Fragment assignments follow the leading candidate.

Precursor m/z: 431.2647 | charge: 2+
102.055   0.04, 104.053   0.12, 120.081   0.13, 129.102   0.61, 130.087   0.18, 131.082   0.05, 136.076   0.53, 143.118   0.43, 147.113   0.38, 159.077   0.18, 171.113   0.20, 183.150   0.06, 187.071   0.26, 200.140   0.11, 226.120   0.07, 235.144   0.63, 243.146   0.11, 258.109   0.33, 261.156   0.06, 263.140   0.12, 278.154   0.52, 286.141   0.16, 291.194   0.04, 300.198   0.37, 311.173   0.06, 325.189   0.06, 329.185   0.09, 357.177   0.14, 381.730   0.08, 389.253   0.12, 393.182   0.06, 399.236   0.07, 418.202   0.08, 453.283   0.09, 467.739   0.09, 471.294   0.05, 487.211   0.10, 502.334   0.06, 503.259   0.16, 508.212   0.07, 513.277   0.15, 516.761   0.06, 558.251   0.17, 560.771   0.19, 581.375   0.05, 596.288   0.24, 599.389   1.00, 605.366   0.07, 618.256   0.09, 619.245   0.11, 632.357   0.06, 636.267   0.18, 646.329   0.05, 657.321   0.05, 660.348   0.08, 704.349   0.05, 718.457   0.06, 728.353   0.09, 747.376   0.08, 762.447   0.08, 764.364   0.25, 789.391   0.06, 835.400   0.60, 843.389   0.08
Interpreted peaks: [(599.39, "y5+"), (235.14, "a2+"), (129.10, "y1-H2O+"), (136.08, "Imm-Y"), (147.11, "y1+"), (300.20, "y5++"), (130.09, "y1-NH3+"), (263.14, "b2+"), (389.25, "y3+"), (453.28, "int PINK"), (762.45, "y6+"), (381.73, "y6++"), (502.33, "y4+"), (325.19, "int PIN")]
Best candidate: VYPINKK (confidence 95%)
Chemical formula: C41H68N10O10
Calculated mass: 860.5120 Da
Mass error: +3.3 ppm
Matched intensity: 39%
Bonds covered: 5 of 6

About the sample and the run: Species listed for the study: Nitratidesulfovibrio vulgaris str. Hildenborough and Methanococcus maripaludis S2. Experimental condition: treatment: monoculture; material: whole cells; medium: CCMA medium, anaerobic, 37 °C; time: stationary phase. Enzyme used for proteolysis: trypsin. Spectra from Orbitrap Exploris 480, fragmentation method HCD.